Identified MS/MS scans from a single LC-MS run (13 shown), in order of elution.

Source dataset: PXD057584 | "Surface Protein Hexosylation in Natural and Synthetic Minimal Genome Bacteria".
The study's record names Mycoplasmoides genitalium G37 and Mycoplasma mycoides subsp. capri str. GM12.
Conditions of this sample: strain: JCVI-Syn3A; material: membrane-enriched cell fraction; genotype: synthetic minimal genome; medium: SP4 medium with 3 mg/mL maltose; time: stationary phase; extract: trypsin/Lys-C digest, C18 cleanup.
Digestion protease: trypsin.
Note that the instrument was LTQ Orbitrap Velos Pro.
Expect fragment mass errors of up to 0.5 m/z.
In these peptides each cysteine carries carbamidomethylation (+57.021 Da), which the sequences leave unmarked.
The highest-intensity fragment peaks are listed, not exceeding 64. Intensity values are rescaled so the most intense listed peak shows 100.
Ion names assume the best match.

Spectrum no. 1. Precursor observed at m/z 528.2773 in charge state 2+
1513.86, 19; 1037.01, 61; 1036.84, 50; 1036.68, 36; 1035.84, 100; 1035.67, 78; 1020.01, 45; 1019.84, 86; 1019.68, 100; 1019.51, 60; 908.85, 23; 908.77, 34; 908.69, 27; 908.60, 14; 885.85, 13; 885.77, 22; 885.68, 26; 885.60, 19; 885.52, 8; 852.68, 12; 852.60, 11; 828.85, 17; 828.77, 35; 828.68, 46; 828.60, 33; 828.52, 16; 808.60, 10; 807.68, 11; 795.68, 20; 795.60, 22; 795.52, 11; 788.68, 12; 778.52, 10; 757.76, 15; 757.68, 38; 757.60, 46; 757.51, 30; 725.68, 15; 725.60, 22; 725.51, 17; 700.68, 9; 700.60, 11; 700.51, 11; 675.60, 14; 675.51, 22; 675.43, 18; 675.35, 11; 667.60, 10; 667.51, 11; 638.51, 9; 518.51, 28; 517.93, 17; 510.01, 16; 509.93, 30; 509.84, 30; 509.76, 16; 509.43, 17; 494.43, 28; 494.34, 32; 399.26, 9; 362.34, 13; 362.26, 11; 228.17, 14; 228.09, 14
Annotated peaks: [(700.51, "y7"), (757.60, "y8 +G"), (828.68, "y9 +A"), (885.68, "y10 +G"), (228.17, "b3 +GLG"), (852.68, "b10"), (509.43, "b7-H2O"), (725.60, "a9")]
Rank 1: GLGAGGNPEVGK
Conf.: 90%
Runners-up: nothing close
Modifications: none | Mass error: -0.6 ppm | Matched intensity: 12% | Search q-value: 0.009 | Precursor neutral mass: 1054.540 Da

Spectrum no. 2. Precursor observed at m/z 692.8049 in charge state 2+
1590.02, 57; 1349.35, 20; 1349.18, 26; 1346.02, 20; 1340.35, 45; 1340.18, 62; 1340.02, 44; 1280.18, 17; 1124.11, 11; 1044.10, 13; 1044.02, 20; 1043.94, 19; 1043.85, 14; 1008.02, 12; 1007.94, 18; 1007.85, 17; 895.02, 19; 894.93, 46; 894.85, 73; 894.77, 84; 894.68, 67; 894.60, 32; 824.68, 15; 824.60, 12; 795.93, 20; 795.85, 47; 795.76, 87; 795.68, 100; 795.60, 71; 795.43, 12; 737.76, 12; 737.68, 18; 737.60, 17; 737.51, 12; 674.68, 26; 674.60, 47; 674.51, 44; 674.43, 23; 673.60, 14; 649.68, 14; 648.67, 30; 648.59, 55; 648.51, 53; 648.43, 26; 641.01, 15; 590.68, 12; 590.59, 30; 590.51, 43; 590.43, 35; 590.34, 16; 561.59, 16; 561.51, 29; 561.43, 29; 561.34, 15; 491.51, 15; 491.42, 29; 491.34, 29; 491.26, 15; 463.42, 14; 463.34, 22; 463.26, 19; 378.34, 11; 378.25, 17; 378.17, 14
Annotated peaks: [(561.51, "y5"), (648.59, "y6 +S"), (795.68, "y7 +F"), (894.77, "y8 +V"), (1007.94, "y9 +I"), (378.25, "b3 +M(ox)DD"), (491.42, "b4 +I"), (590.51, "b5 +V"), (737.68, "b6 +F"), (824.68, "b7 +S"), (463.34, "a4")]
Rank 1: M(ox)DDIVFSGNNEK
Conf.: 90%
Runners-up: nothing close
Modifications: oxidation on M1 | Mass error: -1.7 ppm | Matched intensity: 22% | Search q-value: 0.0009 | Precursor neutral mass: 1383.595 Da

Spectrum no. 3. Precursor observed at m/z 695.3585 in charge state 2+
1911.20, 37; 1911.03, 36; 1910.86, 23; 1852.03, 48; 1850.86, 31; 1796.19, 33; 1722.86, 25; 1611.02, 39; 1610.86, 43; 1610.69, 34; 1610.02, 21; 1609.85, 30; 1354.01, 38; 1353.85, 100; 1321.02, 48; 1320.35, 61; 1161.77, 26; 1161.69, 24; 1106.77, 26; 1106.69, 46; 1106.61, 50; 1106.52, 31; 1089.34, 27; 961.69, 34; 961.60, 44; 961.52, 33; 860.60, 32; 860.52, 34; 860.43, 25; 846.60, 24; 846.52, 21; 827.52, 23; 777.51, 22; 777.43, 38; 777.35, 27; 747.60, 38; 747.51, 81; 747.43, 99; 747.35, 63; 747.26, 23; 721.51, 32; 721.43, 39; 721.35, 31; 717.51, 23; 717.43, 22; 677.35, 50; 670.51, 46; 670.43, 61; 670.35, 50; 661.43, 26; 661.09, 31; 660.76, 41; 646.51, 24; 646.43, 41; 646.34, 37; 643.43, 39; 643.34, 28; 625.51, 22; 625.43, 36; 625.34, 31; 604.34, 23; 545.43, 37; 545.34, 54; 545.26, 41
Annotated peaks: [(545.34, "y5"), (646.43, "y6 +T"), (747.43, "y7 +T"), (860.52, "y8 +I"), (961.60, "y9 +T"), (1161.77, "y11 +SL"), (643.43, "b6"), (625.43, "b6-H2O"), (827.52, "b8-H2O")]
Rank 1: VESLTITTPDGEK
Conf.: 90%
Runners-up: nothing close
Modifications: none | Mass error: -0.8 ppm | Matched intensity: 16% | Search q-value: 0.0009 | Precursor neutral mass: 1388.702 Da

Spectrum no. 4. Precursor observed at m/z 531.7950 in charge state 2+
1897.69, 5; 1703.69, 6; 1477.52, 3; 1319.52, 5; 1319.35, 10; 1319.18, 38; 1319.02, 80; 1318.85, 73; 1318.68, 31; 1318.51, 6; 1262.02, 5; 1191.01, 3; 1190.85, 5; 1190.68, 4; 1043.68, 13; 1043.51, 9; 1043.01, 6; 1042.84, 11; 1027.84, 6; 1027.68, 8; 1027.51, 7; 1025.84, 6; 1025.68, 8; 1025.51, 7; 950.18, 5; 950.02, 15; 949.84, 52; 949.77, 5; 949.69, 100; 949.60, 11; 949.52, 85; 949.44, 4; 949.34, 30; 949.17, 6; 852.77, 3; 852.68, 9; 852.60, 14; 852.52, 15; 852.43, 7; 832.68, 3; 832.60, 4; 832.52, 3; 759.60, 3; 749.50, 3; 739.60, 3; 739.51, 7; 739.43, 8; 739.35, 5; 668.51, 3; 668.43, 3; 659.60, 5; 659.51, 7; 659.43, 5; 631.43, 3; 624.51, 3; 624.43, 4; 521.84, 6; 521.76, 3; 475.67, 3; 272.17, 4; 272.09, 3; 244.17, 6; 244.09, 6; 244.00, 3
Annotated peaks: [(624.43, "y5"), (739.43, "y6 +D"), (852.52, "y7 +L"), (949.69, "y8 +P")]
Rank 1: IPLDINYSK
Conf.: 90%
Runners-up: nothing close
Modifications: none | Mass error: -0.2 ppm | Matched intensity: 15% | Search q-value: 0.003 | Precursor neutral mass: 1061.575 Da

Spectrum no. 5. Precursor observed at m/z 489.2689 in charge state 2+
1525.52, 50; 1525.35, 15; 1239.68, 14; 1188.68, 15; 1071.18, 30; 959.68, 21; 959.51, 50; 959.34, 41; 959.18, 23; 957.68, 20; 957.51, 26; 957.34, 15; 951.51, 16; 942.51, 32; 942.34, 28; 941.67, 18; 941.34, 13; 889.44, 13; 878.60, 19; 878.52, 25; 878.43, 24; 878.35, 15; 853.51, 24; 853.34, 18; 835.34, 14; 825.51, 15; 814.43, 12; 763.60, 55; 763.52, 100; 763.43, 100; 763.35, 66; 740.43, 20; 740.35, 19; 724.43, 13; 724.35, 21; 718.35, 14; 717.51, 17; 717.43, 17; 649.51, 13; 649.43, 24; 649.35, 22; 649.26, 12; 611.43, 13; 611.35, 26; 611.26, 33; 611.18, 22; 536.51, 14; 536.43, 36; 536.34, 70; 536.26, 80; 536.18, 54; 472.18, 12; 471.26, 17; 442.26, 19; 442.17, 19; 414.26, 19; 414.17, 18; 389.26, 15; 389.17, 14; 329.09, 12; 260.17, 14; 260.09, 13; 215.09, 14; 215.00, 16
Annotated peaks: [(260.17, "y2 +IK"), (389.26, "y3 +E"), (536.26, "y4 +F"), (649.43, "y5 +I"), (763.52, "y6 +N"), (878.52, "y7 +D"), (215.00, "b2 +VD"), (329.09, "b3 +N"), (442.26, "b4 +I"), (814.43, "b7-NH3"), (414.26, "a4")]
Rank 1: VDNIFEIK
Conf.: 90%
Runners-up: nothing close
Modifications: none | Mass error: +0.3 ppm | Matched intensity: 20% | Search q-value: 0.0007 | Precursor neutral mass: 976.523 Da

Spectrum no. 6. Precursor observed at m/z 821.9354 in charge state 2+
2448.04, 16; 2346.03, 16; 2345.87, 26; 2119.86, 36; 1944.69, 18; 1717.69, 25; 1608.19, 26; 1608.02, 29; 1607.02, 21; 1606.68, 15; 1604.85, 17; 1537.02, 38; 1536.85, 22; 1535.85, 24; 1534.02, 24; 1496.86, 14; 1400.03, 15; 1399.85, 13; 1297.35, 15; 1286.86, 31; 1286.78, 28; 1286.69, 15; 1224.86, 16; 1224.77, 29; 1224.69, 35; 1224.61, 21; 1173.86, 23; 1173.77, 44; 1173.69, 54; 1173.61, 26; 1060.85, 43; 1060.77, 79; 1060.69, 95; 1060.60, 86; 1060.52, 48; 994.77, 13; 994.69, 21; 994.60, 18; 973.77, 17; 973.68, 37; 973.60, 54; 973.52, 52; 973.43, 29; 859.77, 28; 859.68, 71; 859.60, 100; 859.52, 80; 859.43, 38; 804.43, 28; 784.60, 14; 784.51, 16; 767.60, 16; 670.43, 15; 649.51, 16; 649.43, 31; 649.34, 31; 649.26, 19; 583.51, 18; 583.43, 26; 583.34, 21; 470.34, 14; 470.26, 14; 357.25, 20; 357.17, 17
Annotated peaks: [(649.34, "y6"), (859.60, "y8 +PI"), (973.60, "y9 +N"), (1060.69, "y10 +S"), (1173.69, "y11 +L"), (1286.86, "y12 +L"), (1400.03, "y13 +I"), (357.25, "b3 +DQI"), (470.34, "b4 +L"), (583.43, "b5 +L"), (670.43, "b6 +S"), (784.51, "b7 +N"), (994.69, "b9 +PI"), (1496.86, "b14"), (767.60, "b7-NH3")]
Rank 1: DQILLSNPISTDQAK
Conf.: 90%
Runners-up: nothing close
Modifications: none | Mass error: -0.7 ppm | Matched intensity: 27% | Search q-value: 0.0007 | Precursor neutral mass: 1641.856 Da

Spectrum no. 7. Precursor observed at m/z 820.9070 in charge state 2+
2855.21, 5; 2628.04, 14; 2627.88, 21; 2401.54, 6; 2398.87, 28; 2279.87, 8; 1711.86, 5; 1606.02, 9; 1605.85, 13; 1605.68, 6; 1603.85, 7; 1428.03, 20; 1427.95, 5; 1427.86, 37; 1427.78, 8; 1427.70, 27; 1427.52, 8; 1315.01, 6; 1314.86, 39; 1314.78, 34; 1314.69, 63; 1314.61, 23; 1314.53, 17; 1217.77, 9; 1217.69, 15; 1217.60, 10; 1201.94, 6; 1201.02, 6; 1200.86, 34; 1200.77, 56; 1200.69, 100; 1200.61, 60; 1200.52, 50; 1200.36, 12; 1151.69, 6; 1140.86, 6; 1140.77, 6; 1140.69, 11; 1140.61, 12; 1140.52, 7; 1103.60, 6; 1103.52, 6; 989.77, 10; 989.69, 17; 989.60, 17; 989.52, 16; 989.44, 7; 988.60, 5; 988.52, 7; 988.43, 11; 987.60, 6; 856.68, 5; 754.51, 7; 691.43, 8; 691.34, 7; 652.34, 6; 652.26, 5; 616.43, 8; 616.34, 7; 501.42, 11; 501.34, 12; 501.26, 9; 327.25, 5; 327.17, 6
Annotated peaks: [(501.34, "y4"), (616.43, "y5 +D"), (989.60, "y8 +PEF"), (1103.52, "y9 +N"), (1200.69, "y10 +P"), (1314.69, "y11 +N"), (1427.86, "y12 +I"), (327.17, "b3 +NVI"), (652.34, "b6 +NPN"), (1140.61, "b10")]
Rank 1: NVINPNPEFDPAWK
Conf.: 90%
Runners-up: nothing close
Modifications: none | Mass error: -0.0 ppm | Matched intensity: 26% | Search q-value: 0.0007 | Precursor neutral mass: 1639.799 Da

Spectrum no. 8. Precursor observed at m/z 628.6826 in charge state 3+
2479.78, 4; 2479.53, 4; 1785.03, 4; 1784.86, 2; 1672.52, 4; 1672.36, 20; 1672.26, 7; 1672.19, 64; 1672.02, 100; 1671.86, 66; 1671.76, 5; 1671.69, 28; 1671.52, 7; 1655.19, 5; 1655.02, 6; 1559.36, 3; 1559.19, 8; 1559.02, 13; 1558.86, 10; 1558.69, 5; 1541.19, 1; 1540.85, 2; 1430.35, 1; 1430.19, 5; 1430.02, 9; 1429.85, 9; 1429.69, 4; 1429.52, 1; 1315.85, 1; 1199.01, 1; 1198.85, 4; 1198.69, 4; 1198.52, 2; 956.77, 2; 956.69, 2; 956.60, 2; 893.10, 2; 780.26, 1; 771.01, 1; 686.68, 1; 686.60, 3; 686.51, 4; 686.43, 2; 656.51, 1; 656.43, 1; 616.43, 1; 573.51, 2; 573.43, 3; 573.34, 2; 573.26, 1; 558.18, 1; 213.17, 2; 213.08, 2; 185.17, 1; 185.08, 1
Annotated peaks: [(686.51, "y6"), (1559.02, "y14"), (1672.02, "y15 +I"), (1785.03, "y16 +I"), (893.10, "y16^2"), (213.17, "b2 +VI"), (656.43, "b6"), (1198.69, "b11"), (1655.02, "y15-NH3")]
Rank 1: VIISKDKTTVINGACHK
Conf.: 90%
Runners-up: nothing close
Modifications: only the fixed ones | Mass error: -2.1 ppm | Matched intensity: 30% | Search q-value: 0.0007 | Precursor neutral mass: 1883.026 Da

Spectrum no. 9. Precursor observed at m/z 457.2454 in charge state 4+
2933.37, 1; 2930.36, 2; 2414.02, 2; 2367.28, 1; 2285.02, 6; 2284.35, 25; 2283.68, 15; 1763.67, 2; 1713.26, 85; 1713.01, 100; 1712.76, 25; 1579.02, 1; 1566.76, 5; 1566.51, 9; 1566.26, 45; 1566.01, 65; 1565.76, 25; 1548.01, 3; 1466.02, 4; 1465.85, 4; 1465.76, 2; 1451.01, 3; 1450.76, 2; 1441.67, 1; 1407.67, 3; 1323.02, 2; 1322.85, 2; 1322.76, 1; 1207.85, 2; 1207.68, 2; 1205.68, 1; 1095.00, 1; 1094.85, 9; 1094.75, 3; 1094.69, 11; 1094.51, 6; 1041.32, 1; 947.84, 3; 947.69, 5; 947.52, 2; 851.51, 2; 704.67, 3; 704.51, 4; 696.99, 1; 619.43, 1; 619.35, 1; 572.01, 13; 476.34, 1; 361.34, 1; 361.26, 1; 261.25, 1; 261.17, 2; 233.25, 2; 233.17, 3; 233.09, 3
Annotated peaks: [(704.51, "y6"), (947.69, "y8 +DK"), (1094.69, "y9 +F"), (1207.85, "y10 +I"), (1322.85, "y11 +D"), (1451.01, "y12 +K"), (1566.01, "y13 +D"), (1713.01, "y14 +F"), (572.01, "y14^3"), (261.25, "b2 +IF"), (619.43, "b5 +DKD"), (1466.02, "b12"), (1579.02, "b13 +I"), (1548.01, "y13-H2O"), (233.17, "a2")]
Rank 1: IFDKDIFDKDIDITK
Conf.: 90%
Runners-up: nothing close
Modifications: none | Mass error: +0.9 ppm | Matched intensity: 42% | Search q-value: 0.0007 | Precursor neutral mass: 1824.952 Da

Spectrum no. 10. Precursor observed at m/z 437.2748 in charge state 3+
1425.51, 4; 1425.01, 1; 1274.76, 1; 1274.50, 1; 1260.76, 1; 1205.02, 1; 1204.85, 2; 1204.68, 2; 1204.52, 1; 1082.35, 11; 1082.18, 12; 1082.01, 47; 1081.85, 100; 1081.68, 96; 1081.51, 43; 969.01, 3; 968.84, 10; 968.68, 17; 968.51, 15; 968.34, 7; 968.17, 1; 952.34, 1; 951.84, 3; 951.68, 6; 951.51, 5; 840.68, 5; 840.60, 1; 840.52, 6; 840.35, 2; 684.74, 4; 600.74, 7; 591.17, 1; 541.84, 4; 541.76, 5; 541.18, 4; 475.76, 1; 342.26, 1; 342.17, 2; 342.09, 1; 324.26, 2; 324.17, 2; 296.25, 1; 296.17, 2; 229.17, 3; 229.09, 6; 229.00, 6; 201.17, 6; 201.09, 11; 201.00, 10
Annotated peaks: [(840.52, "y7"), (968.68, "y8 +Q"), (1081.85, "y9 +I"), (541.76, "y9^2"), (229.09, "b2 +DL"), (951.68, "y8-NH3"), (201.09, "a2")]
Rank 1: DLIQPLEILKK
Conf.: 85%
Runners-up: nothing close
Modifications: none | Mass error: +0.7 ppm | Matched intensity: 31% | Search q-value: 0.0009 | Precursor neutral mass: 1308.803 Da

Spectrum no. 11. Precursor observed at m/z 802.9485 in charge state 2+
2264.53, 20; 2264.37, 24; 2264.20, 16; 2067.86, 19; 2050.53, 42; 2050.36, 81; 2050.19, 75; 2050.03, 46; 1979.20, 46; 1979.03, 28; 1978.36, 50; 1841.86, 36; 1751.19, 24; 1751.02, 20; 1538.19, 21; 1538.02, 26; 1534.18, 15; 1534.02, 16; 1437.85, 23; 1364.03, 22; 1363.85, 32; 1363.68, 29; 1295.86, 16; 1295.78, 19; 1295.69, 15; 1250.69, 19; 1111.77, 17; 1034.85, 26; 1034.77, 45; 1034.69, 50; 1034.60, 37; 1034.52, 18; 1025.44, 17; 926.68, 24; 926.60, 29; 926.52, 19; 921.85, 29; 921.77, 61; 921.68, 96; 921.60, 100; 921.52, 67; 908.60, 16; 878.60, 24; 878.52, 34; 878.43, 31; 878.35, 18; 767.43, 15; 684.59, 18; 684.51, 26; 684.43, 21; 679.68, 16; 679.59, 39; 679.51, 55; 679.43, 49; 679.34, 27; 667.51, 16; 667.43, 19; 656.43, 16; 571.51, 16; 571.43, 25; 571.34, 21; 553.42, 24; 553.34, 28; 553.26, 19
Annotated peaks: [(679.51, "y6"), (921.60, "y8 +LE"), (1034.69, "y9 +I"), (571.43, "b5"), (684.51, "b6 +I"), (926.60, "b8 +LE"), (1111.77, "b10 +GQ"), (1295.78, "b12 +AL"), (553.34, "b5-H2O"), (667.43, "b6-NH3"), (908.60, "b8-H2O"), (656.43, "a6")]
Rank 1: EITNLILEGQALYK
Conf.: 90%
Runners-up: nothing close
Modifications: none | Mass error: +0.2 ppm | Matched intensity: 20% | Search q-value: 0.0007 | Precursor neutral mass: 1603.882 Da

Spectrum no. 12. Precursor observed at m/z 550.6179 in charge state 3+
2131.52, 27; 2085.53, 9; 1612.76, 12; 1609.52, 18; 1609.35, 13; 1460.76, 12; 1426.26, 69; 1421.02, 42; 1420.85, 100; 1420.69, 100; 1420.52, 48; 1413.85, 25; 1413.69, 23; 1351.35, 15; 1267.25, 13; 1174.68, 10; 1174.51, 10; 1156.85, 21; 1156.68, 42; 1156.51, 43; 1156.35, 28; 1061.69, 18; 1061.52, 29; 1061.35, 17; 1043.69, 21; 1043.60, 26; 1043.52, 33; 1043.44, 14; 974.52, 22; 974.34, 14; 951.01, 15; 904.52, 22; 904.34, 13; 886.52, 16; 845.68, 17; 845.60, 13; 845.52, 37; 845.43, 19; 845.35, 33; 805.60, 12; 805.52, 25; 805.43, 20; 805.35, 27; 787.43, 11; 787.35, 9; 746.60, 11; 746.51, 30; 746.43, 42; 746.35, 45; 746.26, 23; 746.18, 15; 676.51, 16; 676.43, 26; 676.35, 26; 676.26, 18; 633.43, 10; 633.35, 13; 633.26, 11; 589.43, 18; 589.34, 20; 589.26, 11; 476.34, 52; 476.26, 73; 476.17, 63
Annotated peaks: [(476.26, "y4"), (589.34, "y5 +I"), (676.35, "y6 +S"), (805.35, "y7 +E"), (904.52, "y8 +V"), (633.35, "b6"), (746.35, "b7 +L"), (845.52, "b8 +V"), (974.52, "b9 +E"), (1061.52, "b10 +S"), (1174.68, "b11 +I"), (787.43, "y7-H2O"), (886.52, "y8-H2O"), (1413.69, "y13-H2O"), (1043.52, "b10-H2O")]
Rank 1: FADGEILVESIDSVR
Conf.: 90%
Runners-up: nothing close
Modifications: none | Mass error: +0.6 ppm | Matched intensity: 24% | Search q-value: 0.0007 | Precursor neutral mass: 1648.832 Da

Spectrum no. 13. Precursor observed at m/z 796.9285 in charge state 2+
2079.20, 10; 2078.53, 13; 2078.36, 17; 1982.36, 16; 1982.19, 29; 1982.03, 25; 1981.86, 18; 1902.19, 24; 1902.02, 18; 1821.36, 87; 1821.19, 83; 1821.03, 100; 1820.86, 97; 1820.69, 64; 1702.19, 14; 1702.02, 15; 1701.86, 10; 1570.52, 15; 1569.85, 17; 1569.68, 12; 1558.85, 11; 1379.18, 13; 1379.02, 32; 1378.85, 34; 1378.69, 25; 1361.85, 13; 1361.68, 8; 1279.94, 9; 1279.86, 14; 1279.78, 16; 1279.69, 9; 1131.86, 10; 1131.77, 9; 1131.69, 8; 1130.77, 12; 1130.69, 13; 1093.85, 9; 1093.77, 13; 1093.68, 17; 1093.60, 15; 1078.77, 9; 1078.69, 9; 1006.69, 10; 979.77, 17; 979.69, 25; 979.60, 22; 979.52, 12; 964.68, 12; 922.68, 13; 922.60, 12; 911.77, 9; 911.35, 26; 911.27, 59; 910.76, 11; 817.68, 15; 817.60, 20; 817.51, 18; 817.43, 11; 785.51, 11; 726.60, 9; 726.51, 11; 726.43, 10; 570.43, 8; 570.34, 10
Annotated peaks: [(570.34, "y4"), (726.51, "y6 +GV"), (922.68, "y8 +PV"), (979.69, "y9 +G"), (1093.68, "y10 +N"), (1279.78, "y11 +W"), (1378.85, "y12 +V"), (1361.85, "y12-NH3"), (1006.69, "b10-NH3")]
Rank 1: TIVWNGPVGVFEFK
Conf.: 90%
Runners-up: nothing close
Modifications: none | Mass error: +1.6 ppm | Matched intensity: 11% | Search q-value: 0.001 | Precursor neutral mass: 1591.842 Da